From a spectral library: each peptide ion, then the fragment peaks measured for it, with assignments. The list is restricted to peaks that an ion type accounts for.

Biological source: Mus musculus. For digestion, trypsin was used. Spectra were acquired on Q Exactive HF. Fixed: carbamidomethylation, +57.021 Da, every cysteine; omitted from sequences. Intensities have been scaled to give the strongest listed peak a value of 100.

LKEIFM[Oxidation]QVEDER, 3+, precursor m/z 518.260
304.161|100% = y2
548.230|76% = y4
647.298|41% = y5
775.356|27% = y6
120.081|26% = imm. F
175.119|21% = y1
419.187|20% = y3
758.330|19% = y6-NH3
242.186|15% = b2
101.071|14% = imm. Q
371.228|13% = b3
631.382|12% = b5
215.139|10% = int EI-CO
530.218|10% = y4-H2O
295.110|10% = int FM[Oxidation]
906.472|10% = b7
757.344|8% = y6-H2O
353.217|7% = b3-H2O
714.416|7% = b6-CH4SO
484.312|7% = b4
526.721|7% = y8-NH3(2+)
243.134|6% = int EI
711.831|6% = y11-NH3(2+)
P(correct): 0.99